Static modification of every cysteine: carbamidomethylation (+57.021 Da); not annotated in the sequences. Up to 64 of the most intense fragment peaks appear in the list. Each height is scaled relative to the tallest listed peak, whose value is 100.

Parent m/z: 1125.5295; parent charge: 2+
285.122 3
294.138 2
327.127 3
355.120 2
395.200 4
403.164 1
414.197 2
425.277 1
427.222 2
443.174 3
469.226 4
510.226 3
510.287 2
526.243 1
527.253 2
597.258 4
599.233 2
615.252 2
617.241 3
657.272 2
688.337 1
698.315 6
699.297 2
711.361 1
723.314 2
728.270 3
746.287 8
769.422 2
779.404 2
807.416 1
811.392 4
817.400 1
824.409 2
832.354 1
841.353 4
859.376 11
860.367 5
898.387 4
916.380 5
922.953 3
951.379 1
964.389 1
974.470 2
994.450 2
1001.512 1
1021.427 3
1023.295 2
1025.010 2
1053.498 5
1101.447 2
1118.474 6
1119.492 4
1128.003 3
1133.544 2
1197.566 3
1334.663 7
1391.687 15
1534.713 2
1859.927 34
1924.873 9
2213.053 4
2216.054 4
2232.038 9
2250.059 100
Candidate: SN(+0.98)TSPEELGPLANQLTSDYGR (prob. 0.50)
Observed mass: 2249.044 Da
Interpreted peaks: 395.200 (y3), 443.174 (int. SPEE), 469.226 (int. PEEL), 510.226 (y4), 597.258 (y5), 599.233 (b6-H2O), 617.241 (b6), 698.315 (y6), 728.270 (b7-H2O), 746.287 (b7), 811.392 (y7), 817.400 (y15²⁺), 841.353 (b8-H2O), 859.376 (b8), 898.387 (b9-H2O), 916.380 (b9), 1053.498 (y9), 1197.566 (b12), 1334.663 (y12), 1391.687 (y13), 1534.713 (b15-H2O), 1859.927 (y17), 2250.059 (precursor)

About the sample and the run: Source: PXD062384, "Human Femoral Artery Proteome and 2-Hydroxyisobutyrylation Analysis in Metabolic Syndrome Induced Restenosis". The origin of the sample is Homo sapiens. The digesting enzyme was trypsin. The experiment used timsTOF Pro as its mass spectrometer. Where isotope peaks gave a fragment's charge, it was converted to its singly charged m/z.